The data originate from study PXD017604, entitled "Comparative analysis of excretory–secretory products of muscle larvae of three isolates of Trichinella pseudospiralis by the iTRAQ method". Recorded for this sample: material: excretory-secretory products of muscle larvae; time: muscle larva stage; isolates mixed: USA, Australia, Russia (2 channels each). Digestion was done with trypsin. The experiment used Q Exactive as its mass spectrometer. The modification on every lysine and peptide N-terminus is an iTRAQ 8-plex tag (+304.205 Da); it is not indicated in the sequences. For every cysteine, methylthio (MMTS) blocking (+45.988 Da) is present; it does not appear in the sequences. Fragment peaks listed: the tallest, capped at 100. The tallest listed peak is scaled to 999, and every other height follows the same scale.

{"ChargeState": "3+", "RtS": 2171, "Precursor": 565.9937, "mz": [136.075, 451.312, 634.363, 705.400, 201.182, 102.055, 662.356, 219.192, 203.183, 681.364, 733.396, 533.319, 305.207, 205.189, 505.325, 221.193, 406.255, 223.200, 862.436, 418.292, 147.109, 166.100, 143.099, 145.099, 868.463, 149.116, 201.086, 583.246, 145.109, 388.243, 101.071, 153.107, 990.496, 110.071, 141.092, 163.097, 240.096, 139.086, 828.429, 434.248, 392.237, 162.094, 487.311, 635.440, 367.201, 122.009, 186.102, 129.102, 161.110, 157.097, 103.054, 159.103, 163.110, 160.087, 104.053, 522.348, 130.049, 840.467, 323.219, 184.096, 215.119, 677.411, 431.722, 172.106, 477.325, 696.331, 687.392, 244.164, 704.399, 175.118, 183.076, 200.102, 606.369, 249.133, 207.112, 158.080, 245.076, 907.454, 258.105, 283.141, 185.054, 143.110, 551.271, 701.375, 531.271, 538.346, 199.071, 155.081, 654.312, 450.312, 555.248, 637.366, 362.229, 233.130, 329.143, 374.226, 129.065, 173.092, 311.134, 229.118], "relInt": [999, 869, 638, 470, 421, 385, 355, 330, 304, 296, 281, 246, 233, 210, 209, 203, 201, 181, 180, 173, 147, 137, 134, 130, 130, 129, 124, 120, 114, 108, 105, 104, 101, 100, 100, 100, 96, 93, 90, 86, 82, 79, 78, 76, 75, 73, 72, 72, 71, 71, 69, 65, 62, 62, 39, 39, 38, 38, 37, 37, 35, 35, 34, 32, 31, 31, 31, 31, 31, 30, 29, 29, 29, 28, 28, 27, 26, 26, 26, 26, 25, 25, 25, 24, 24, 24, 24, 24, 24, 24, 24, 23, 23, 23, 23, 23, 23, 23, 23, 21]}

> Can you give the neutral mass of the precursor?
The m/z less the proton mass (1.00728), all multiplied by 3, is 1694.959 Da.

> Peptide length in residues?
Number of residues: 10.

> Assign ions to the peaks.
y1 at 451.312, y3 at 635.440, b1 at 418.292, b2 at 533.319, b3 at 662.356, b4 at 733.396, b5 at 862.436, b6 at 990.496, a2 at 505.325, a3 at 634.363, a4 at 705.400, AEQ-H2O internal at 311.134, AEQ internal at 329.143, immonium Q at 101.071, immonium E at 102.055, intact tag at 305.207

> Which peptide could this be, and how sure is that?
LDEAEQAALK
Probability correct: 99%

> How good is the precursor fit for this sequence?
Error -4.2 ppm vs. calculated m/z 565.9961.

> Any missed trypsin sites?
None.

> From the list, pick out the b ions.
b1, b2, b3, b4, b5 and b6.